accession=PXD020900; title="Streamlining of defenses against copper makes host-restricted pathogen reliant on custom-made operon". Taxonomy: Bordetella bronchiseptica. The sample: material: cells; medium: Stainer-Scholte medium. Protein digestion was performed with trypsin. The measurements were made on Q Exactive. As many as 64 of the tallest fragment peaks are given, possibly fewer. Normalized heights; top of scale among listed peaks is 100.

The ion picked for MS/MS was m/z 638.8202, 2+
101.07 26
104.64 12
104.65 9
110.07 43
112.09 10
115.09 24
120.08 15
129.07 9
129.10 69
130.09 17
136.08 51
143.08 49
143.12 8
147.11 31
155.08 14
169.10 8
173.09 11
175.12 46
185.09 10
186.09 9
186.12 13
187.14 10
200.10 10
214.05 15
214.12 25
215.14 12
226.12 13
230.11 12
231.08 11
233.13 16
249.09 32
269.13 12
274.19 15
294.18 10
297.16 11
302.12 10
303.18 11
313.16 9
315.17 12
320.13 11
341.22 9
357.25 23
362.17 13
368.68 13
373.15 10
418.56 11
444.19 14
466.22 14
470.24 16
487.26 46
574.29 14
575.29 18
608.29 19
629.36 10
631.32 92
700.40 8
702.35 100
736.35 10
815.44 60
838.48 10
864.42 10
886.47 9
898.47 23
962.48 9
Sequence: AAATM[Oxidation]LAGSPGSAR
How sure: very high, 99%
Other possibilities: none in contention
PTMs: oxidation on M5
Monoisotopic mass: 1275.6241 Da
Matched intensity: 55%
Backbone bonds with an ion: 9 of 13
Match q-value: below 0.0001
Protein match: 3-hydroxyisobutyryl-CoA hydrolase (L490_2434, A0ABR4RGW6)
Residues: 290-303
Taxon: Bordetella bronchiseptica
Observed mass: 1275.626 Da
Order not fixed by the main ion series: P10-A13
Assigned peaks: [(702.35, "y8"), (631.32, "y7"), (815.44, "y9"), (143.08, "b2"), (175.12, "y1"), (487.26, "y5"), (249.09, "int TM[Oxidation]"), (101.07, "int AG-28"), (214.12, "b3"), (115.09, "a2"), (898.47, "y10-64"), (575.29, "b6"), (470.24, "y5-17"), (574.29, "y6"), (444.19, "b5-18"), (155.08, "int PG"), (362.17, "int TM[Oxidation]L"), (186.12, "a3"), (315.17, "b4"), (320.13, "int ATM[Oxidation]"), (297.16, "b4-18"), (173.09, "int AT"), (231.08, "int TM[Oxidation]-18"), (185.09, "int SP"), (112.09, "imm(R-17)"), (302.12, "int ATM[Oxidation]-18"), (129.07, "int AG")]
Further peaks fit a co-eluting peptide: RGHDAAQAGYDAAGSQPLK/3 at m/z 638.31, with y1 147.11, y3 357.25, b4 466.22, b6 608.29, y6 629.36, y7 700.40, b7 736.35, y9 886.47